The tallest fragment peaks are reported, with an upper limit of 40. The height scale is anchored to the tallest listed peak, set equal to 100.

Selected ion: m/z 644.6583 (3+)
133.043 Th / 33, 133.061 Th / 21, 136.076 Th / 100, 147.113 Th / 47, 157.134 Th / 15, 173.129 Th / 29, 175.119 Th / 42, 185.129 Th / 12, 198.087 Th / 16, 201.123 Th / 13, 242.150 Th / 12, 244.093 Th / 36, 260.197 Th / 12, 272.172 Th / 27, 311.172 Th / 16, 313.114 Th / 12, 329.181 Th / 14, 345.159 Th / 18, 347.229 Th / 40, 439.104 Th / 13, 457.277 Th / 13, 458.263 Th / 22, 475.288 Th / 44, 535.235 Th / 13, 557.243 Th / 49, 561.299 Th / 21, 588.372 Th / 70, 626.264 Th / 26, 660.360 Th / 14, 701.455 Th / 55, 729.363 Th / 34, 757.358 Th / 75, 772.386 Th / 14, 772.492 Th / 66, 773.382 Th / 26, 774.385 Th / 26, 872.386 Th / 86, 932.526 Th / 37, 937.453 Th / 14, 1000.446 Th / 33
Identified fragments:
ion	m/z
y1	147.113
y2	260.197
y3	347.229
y4	475.288
y5	588.372
y6	701.455
y7	772.492
y8	932.526
y14(2+)	774.385
b5	557.243
b7	757.358
b8	872.386
b9	1000.446
y4-18	457.277
y4-17	458.263
b6-18	626.264
a7	729.363
internal AL-28	157.134
internal SI-28	173.129
internal AL	185.129
internal SI	201.123
internal IQ	242.150
internal DQ	244.093
internal IQS-18	311.172
internal IQS	329.181
internal C[Carbamidomethyl]AL	345.159
Imm-C(cam)	133.043
Assignment: [Carbamidomethyl]-GNRGDSIDQC[Carbamidomethyl]ALIQSIK (prob. 0.60); or GNRGD[Carbamidomethyl]SIDQC[Carbamidomethyl]ALIQSIK (prob. 0.05)
The site of the modification is ambiguous.
Precursor neutral mass: 1930.953 Da

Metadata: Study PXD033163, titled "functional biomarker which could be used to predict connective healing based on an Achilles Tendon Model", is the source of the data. The sample was obtained from Homo sapiens. Experimental condition: material: Achilles tendon biopsy; clinical group: acute Achilles tendon rupture; method: C18 nanoLC, Q Exactive HF, data-dependent HCD. The proteins underwent trypsin digestion. Fragmentation mode: HCD.